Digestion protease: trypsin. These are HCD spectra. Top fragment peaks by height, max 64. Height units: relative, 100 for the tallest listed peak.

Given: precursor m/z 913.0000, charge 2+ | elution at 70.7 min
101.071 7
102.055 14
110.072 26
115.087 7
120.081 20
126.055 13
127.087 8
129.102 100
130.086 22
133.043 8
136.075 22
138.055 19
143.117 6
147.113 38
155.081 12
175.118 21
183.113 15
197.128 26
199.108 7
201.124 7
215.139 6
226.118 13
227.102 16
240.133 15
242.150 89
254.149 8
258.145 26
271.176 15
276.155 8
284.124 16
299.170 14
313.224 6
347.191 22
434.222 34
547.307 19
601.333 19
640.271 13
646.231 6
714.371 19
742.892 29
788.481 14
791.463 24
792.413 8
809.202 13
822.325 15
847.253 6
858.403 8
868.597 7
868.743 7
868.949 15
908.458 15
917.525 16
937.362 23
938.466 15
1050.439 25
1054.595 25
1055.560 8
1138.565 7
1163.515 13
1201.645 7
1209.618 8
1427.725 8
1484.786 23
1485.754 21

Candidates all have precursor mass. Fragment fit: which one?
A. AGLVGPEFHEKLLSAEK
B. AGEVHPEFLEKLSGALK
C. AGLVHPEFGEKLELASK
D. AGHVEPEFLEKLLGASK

Candidate A: AGLVGPEFHEKLLSAEK.

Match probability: 0.99
Fragment annotation: 129.102 = y_1-H2O; 242.150 = b_3; 147.113 = y_1; 434.222 = y_4; 742.892 = y_13 2+; 110.072 = H immonium; 258.145 = y_2-H2O; 1054.595 = y_9; 1484.786 = y_13; 347.191 = y_3; 130.086 = y_1-NH3; 120.081 = F immonium; 714.371 = y_12 2+; 601.333 = y_10 2+; 547.307 = y_5; 227.102 = int. PE; 284.124 = int. GPE; 917.525 = y_8; 183.113 = int. LS-H2O; 868.949 = y_16-NH3 2+; 908.458 = b_9; 788.481 = y_7; 102.055 = E immonium; 640.271 = int. PEFHE; 155.081 = int. GP; 276.155 = y_2; 127.087 = int. GP-CO; 254.149 = int. VGP; 1427.725 = y_12; 792.413 = y_14 2+; 101.071 = a_2; 201.124 = int. LS; 1201.645 = y_10; 199.108 = int. PE-CO